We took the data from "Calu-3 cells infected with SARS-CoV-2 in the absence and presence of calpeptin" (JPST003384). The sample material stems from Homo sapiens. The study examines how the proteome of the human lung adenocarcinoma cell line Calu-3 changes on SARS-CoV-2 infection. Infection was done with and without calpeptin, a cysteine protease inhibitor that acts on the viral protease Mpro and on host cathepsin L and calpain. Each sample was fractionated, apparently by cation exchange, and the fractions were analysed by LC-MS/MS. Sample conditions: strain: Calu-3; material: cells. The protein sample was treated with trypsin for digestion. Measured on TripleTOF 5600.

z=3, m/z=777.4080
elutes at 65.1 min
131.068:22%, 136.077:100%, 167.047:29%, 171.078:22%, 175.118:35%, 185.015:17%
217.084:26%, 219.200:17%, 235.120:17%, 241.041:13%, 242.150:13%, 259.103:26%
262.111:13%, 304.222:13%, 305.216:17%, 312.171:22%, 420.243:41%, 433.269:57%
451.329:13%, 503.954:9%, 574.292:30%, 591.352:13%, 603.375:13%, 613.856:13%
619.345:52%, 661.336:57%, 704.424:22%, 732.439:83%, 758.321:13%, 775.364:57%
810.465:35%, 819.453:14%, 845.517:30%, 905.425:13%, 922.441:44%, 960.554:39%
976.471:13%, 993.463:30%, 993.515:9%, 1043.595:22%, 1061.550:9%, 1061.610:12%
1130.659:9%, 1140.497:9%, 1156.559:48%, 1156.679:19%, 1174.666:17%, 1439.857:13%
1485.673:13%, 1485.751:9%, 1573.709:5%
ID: [iTRAQ8plex]-QWLIDTLYAFNSGNVER
Confidence: 99%
Also possible: none found
Modified residues: an iTRAQ 8-plex tag on the N-terminus | Calculated mass: 2329.2009 Da | Backbone bonds with an ion: 13 of 16 | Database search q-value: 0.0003 | Taxon: Homo sapiens | Residues whose order the peaks leave open: G13-E16
Interpreted peaks:
131.068:22% [unknown], 136.077:100% [imm Y], 167.047:29% [unknown], 171.078:22% [unknown], 175.118:35% [y1+], 185.015:17% [unknown]
217.084:26% [unknown], 219.200:17% [unknown], 235.120:17% [unknown], 241.041:13% [unknown], 242.150:13% [unknown], 259.103:26% [int NSG]
262.111:13% [unknown], 304.222:13% [unknown], 305.216:17% [unknown], 312.171:22% [unknown], 420.243:41% [unknown], 433.269:57% [b1+]
451.329:13% [unknown], 503.954:9% [unknown], 574.292:30% [y5+], 591.352:13% [a2+], 603.375:13% [unknown], 613.856:13% [unknown]
619.345:52% [b2+], 661.336:57% [y6+], 704.424:22% [unknown], 732.439:83% [b3+], 758.321:13% [unknown], 775.364:57% [y7+]
810.465:35% [unknown], 819.453:14% [unknown], 845.517:30% [b4+], 905.425:13% [y8-NH3+], 922.441:44% [y8+], 960.554:39% [b5+]
976.471:13% [unknown], 993.463:30% [y9+], 993.515:9% [unknown], 1043.595:22% [b6-H2O+], 1061.550:9% [unknown], 1061.610:12% [b6+]
1130.659:9% [unknown], 1140.497:9% [unknown], 1156.559:48% [y10+], 1156.679:19% [b7-H2O+], 1174.666:17% [b7+], 1439.857:13% [unknown]
1485.673:13% [y13+], 1485.751:9% [unknown], 1573.709:5% [unknown]